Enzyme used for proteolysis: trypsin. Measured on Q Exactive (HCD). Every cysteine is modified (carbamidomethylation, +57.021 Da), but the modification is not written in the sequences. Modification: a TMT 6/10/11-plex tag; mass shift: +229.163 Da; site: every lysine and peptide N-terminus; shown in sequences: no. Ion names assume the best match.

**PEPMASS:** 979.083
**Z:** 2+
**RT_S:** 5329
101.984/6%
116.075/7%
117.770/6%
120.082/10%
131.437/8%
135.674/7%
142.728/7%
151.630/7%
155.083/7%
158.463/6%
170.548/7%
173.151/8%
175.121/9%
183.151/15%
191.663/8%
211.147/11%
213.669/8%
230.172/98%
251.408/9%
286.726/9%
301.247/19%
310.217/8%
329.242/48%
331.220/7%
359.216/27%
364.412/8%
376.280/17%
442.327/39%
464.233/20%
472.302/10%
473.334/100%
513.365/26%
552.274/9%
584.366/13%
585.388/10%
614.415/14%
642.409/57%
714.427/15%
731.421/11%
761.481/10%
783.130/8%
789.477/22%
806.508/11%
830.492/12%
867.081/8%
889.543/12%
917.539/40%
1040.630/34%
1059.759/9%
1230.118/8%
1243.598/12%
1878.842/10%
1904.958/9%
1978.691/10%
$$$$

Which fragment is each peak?
120.082 imm. F | 183.151 int(PL-CO) | 211.147 int(PL) | 230.172 intact tag | 301.247 a1 | 310.217 int(PLV) | 329.242 b1 | 376.280 y1 | 442.327 b2 | 473.334 y2 | 513.365 b3 | 584.366 y3-H2O | 614.415 a4 | 642.409 b4 | 731.421 y4 | 761.481 a5 | 789.477 b5 | 830.492 y5 | 889.543 a6 | 917.539 b6 | 1040.630 y7

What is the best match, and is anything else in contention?
#1 VLAEFQPLVEEPK, 0.99

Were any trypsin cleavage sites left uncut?
Zero missed sites.